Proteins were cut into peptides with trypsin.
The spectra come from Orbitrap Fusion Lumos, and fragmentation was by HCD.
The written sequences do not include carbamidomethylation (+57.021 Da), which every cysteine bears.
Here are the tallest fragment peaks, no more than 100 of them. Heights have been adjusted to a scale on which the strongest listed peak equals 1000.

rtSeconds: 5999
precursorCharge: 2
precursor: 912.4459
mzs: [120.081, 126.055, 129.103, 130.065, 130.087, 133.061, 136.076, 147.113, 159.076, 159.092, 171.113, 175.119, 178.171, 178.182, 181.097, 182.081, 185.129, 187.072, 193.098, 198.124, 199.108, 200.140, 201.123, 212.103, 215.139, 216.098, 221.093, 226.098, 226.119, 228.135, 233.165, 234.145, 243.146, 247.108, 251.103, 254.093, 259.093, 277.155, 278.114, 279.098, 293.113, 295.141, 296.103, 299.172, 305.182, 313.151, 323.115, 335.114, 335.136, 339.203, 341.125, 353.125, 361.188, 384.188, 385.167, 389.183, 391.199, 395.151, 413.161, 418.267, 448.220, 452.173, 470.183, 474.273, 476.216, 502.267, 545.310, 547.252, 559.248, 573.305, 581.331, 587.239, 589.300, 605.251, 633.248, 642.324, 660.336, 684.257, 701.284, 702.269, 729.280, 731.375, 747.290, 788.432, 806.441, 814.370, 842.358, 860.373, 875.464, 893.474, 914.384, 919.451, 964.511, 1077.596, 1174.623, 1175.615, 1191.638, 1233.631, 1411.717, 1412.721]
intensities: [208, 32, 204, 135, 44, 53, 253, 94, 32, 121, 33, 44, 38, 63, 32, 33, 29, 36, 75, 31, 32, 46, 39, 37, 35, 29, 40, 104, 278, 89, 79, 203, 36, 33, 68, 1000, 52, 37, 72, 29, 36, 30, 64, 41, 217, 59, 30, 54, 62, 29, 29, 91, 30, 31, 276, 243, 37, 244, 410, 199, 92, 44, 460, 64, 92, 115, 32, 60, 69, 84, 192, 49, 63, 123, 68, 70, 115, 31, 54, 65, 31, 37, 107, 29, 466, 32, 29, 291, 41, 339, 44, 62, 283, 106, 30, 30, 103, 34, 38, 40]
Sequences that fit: no peptide assigned
Precursor neutral mass: 1822.877 Da